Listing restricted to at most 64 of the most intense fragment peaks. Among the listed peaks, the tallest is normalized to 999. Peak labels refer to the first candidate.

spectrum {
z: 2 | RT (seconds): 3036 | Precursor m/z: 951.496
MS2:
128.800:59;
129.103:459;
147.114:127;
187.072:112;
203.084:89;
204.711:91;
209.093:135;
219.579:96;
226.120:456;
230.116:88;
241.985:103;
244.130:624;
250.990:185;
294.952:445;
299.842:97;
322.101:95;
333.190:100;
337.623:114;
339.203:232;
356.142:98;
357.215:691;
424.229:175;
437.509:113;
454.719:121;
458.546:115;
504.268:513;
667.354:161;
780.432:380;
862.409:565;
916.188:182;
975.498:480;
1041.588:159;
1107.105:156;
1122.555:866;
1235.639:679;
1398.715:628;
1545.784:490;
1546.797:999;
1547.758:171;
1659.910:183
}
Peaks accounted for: y1 +K at 147.11 | y2 +W at 333.19 | y7 at 862.41 | y8 +L at 975.50 | y9 +F at 1122.56 | y10 +L at 1235.64 | y12 +FY at 1545.78 | b2 +DK at 244.13 | b3 +I at 357.22 | b5 +FY at 667.35 | b6 +L at 780.43 | b11 at 1398.72 | y1-H2O at 129.10 | b2-H2O at 226.12 | b3-H2O at 339.20 | int. EG at 187.07 | int. TQ at 230.12
Candidate: DKIFYLFLTQEGNWK
Reliability: confident
Mods: none
Molecular formula: C92H132N20O24
Monoisotopic mass: 1900.9723 Da
Backbone bonds with an ion: 9 of 14
Protein match: Sorting nexin-4 (SNX4, O95219)
Taxon: Homo sapiens
Measured neutral mass: 1900.977 Da

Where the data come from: Species sampled: Homo sapiens. Enzyme used for proteolysis: trypsin. Precursor fragmentation: HCD.